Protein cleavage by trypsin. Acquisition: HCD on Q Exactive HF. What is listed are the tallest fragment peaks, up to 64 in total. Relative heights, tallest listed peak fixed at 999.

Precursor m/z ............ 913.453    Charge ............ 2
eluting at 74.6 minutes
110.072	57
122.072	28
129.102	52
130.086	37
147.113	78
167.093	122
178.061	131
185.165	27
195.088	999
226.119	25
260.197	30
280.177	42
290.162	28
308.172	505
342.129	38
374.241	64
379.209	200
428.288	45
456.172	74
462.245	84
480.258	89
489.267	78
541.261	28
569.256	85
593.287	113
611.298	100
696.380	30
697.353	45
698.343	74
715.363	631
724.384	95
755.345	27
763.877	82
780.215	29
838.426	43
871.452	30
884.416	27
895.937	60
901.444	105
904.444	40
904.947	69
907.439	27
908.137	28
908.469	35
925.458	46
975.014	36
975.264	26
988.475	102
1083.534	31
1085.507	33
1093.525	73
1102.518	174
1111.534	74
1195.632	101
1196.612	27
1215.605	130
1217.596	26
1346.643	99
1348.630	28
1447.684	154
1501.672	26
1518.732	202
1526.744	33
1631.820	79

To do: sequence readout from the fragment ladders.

Since the precursor at m/z 913.453 has charge 2+, its neutral mass is 1824.891 Da.

Beginning at water plus a proton (19.018), read the y ions from the C-terminus:
y1 147.113: +128.095 = K
y2 260.197: +113.084 = L/I
y3 374.241: +114.044 = N
y4 489.267: +115.026 = D
y6 715.363: +226.096 = a gap (could be E + P, in either order)
y7 901.444: +186.081 = W
y8 988.475: +87.031 = S
y9 1102.518: +114.043 = N
y10 1215.605: +113.087 = L/I
y11 1346.643: +131.038 = M
y12 1447.684: +101.041 = T
y13 1518.732: +71.048 = A
y14 1631.820: +113.088 = L/I
Intact peptide (MH+) less the final y ion: 194.08 = a gap (could be G + H, in either order)

Series: b; read from: N-terminus; start: a proton (1.007):
b2 195.088: +194.081 = a gap (could be G + H, in either order)
b3 308.172: +113.084 = L/I
b4 379.209: +71.037 = A
b5 480.258: +101.049 = T
b6 611.298: +131.040 = M
b7 724.384: +113.086 = L/I
b8 838.426: +114.042 = N
b9 925.458: +87.032 = S
b10 1111.534: +186.076 = W

Putting the steps together: <194.081>LATMLNSW<226.096>DNLK. This is not a full sequence. Each L may be isoleucine.

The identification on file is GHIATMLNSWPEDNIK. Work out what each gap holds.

GH weighs 194.080, for the gap of 194.081.
PE weighs 226.095, for the gap of 226.096.
Its calculated mass is 1824.883 Da, and the precursor gives 1824.891.

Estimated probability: 99%
Matched peaks: 110.072 = imm. H, 129.102 = y1-H2O, 130.086 = y1-NH3, 147.113 = y1, 167.093 = a2, 195.088 = b2, 260.197 = y2, 280.177 = a3, 290.162 = b3-H2O, 308.172 = b3, 342.129 = internal PED, 374.241 = y3, 379.209 = b4, 456.172 = internal PEDN, 462.245 = b5-H2O, 480.258 = b5, 489.267 = y4, 569.256 = internal PEDNI, 593.287 = b6-H2O, 611.298 = b6, 697.353 = y6-H2O, 698.343 = y6-NH3, 715.363 = y6, 724.384 = b7, 838.426 = b8, 884.416 = y7-NH3, 901.444 = y7, 904.444 = p-H2O++, 904.947 = p-H2O++ isotope, 907.439 = b9-H2O, 925.458 = b9, 988.475 = y8, 1093.525 = b10-H2O, 1102.518 = y9, 1111.534 = b10, 1215.605 = y10, 1346.643 = y11, 1447.684 = y12, 1518.732 = y13, 1631.820 = y14